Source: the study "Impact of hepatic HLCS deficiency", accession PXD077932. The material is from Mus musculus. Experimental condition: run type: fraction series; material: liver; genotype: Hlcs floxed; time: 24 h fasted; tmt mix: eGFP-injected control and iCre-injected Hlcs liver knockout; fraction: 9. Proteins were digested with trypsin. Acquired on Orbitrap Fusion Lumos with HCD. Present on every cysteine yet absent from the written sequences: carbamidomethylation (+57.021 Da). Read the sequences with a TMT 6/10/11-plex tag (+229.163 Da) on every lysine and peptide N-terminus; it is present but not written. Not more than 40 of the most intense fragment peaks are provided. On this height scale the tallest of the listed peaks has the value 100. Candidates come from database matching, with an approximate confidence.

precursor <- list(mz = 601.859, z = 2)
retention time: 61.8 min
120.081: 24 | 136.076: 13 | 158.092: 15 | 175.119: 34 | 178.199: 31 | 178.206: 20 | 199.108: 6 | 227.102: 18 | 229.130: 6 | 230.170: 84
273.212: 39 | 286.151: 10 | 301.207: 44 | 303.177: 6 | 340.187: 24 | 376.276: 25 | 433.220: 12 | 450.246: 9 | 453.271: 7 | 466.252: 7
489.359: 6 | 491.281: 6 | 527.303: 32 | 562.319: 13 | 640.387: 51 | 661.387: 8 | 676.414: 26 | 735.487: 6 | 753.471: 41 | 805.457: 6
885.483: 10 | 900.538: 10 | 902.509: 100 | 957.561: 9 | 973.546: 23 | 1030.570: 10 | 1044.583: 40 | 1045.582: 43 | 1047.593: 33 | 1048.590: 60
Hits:
- APELLFGAR (99%)
Modifications: only the fixed ones; Share of listed intensity explained: 64%; Cleavages seen: 8 of 8; Source protein: Cyclin-dependent kinase 7 (Cdk7, Q03147); Observed mass: 1201.703 Da; Residues the ladder does not order: none
Fragment ions:
* 120.081 = imm(F)
* 158.092 = y1-NH3
* 175.119 = y1
* 199.108 = internal PE-CO
* 227.102 = internal PE
* 229.130 = y2-NH3
* 230.170 = cleaved tag
* 273.212 = a1
* 286.151 = y3-NH3
* 301.207 = b1
* 303.177 = y3
* 340.187 = internal PEL
* 433.220 = y4-NH3
* 450.246 = y4
* 453.271 = internal PELL
* 527.303 = b3
* 640.387 = b4
* 676.414 = y6
* 753.471 = b5
* 805.457 = y7
* 885.483 = y8-NH3
* 900.538 = b6
* 902.509 = y8
* 957.561 = b7